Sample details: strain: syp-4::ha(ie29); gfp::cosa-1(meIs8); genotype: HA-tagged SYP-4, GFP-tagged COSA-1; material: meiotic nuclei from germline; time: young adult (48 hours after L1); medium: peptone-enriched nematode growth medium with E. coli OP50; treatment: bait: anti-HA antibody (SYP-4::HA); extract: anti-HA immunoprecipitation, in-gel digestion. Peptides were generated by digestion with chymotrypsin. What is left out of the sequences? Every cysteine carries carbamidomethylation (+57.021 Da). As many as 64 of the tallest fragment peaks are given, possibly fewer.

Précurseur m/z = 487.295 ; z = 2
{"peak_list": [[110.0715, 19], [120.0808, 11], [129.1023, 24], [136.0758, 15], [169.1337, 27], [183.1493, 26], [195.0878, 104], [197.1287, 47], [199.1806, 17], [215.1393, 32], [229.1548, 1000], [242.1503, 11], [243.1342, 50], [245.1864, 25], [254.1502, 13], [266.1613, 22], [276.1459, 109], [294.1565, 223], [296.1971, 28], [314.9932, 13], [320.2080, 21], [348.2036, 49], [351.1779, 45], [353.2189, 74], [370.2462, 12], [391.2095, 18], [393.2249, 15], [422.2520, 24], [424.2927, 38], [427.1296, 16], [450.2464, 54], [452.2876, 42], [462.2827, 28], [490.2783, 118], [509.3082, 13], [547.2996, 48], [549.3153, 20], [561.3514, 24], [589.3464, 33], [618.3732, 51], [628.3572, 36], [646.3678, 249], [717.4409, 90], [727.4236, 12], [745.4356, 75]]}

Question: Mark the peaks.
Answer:
110.0715,imm. H
169.1337,internal VP-CO
195.0878,b2
197.1287,internal VP
229.1548,y2
254.1502,internal GVP
266.1613,a3
276.1459,b3-H2O
294.1565,b3
296.1971,internal VPV
353.2189,internal GVPV
391.2095,b4
452.2876,internal PVVGV
462.2827,a5
490.2783,b5
561.3514,a6
589.3464,b6
618.3732,a7
628.3572,b7-H2O
646.3678,b7
717.4409,a8
727.4236,b8-H2O
745.4356,b8

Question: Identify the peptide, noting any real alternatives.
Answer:
- HGVPVVGVPL (0.99)

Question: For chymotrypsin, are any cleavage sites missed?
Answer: None.

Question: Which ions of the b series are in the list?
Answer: b2, b3, b4, b5, b6, b7 and b8.

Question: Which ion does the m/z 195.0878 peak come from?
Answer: mz=195.0878; ion=b2; description=the first 2 residues (HG), charge 1+